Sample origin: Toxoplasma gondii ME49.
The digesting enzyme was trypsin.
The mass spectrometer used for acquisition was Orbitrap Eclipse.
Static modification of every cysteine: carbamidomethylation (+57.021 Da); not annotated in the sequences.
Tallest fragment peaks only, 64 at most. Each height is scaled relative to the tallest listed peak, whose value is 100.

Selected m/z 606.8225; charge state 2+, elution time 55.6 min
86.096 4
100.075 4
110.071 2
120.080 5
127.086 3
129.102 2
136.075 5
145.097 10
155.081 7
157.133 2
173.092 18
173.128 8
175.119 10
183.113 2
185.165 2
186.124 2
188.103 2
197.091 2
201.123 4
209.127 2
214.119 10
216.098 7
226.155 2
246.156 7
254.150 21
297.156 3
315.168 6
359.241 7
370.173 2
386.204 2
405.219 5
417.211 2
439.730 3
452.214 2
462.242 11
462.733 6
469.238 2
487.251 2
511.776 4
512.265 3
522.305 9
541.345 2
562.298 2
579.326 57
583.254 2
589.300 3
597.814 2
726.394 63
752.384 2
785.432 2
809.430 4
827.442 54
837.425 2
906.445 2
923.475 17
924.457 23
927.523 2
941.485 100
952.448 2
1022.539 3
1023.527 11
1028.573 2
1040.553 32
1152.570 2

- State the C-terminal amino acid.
  Arginine (R)

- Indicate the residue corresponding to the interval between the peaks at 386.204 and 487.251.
  The separation is 101.047, consistent with threonine (T) at residue mass 101.048.

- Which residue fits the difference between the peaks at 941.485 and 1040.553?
  The two peaks differ by 99.068; this matches valine (V), residue mass 99.068.

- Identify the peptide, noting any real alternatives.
  ATVNTFGYIAR
Match probability: 99%

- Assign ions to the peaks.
  941.49 → y8
726.39 → y6
579.33 → y5
827.44 → y7
1040.55 → y9
924.46 → y8-17
254.15 → b3-18
173.09 → b2
923.48 → y8-18
462.24 → y8-18^2
1023.53 → y9-17
145.10 → a2
175.12 → y1
214.12 → internal-VN
522.31 → y4
173.13 → internal-TV-28
246.16 → y2
155.08 → b2-18
359.24 → y3
216.10 → internal-NT
462.73 → y8-17^2
315.17 → internal-TVN
405.22 → y7-18^2
136.08 → immonium Y
120.08 → immonium F
511.78 → y9-18^2
201.12 → internal-TV
86.10 → immonium L/I
809.43 → y7-18
512.27 → y9-17^2
297.16 → internal-TVN-18
1022.54 → y9-18
188.10 → internal-NT-28
183.11 → internal-TV-18
597.81 → parent-18^2
487.25 → b5
386.20 → b4
469.24 → b5-18
186.12 → internal-VN-28
562.30 → y5-17

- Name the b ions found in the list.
  b2, b4 and b5.

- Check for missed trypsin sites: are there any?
  No, none.

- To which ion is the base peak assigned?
  For m/z 941.485, the assignment is y8: the last 8 residues (NTFGYIAR), charge 1+.